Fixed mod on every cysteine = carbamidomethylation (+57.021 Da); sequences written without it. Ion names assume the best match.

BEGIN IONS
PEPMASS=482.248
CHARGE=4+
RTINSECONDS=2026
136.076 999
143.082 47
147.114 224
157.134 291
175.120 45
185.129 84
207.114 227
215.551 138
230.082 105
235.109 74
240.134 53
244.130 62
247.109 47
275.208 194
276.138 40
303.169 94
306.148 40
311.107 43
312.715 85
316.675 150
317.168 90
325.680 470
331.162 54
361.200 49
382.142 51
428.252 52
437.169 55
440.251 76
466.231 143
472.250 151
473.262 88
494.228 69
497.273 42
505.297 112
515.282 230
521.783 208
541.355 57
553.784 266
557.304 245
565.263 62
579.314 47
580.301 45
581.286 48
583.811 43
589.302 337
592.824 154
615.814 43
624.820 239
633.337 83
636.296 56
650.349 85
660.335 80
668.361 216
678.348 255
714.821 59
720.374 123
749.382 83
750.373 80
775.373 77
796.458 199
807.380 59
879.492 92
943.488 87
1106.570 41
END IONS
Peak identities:
136.076  imm Y
143.082  int AA
147.114  y1
157.134  a2
185.129  b2
207.114  int YA-CO
235.109  int YA
244.130  int KD
275.208  y2
276.138  int M(ox)K
306.148  int YAA
311.107  int YM(ox)
325.680  y5-H2O²⁺
331.162  b6-NH3²⁺
382.142  int AYM(ox)
428.252  b4
437.169  int DSYA
440.251  y7-CH4SO²⁺
472.250  y7²⁺
494.228  int KDSY
497.273  b5-H2O
505.297  y4
515.282  b5
521.783  y8-CH4SO²⁺
553.784  y8²⁺
557.304  y9-CH4SO²⁺
580.301  y9-H2O²⁺
581.286  y14³⁺
589.302  y9²⁺
592.824  y10-CH4SO²⁺
615.814  y10-H2O²⁺
624.820  y10²⁺
650.349  y5-H2O
660.335  b6-H2O
668.361  y5
678.348  b6
749.382  b7
796.458  y6
807.380  y13²⁺
879.492  y7-CH4SO
943.488  y7
1106.570  y8
First choice: ALKDSYAAYM(ox)KYTEKK
Match confidence: 0.99
Modifications: oxidation on M10; Formula: C87H136N20O27S; Bonds covered: 13 of 15; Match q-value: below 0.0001; Protein: Imm downregulated 23 (Esi_0085_0010, D7G7Q2); Residues: 147-162; Protein's organism: Ectocarpus siliculosus

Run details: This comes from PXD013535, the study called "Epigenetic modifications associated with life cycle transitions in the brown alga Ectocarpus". Biological source: Ectocarpus siliculosus. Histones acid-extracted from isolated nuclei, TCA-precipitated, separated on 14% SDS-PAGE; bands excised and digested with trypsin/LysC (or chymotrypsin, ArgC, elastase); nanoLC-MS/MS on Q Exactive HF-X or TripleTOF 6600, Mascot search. Sample details: strain: Ec32; material: histones from isolated nuclei; extract: acid-extracted histones, SDS-PAGE gel band, protease digest. Peptides were produced with trypsin as the protease. Mass spectrometer: Q Exactive HF-X. Fragmentation method: HCD.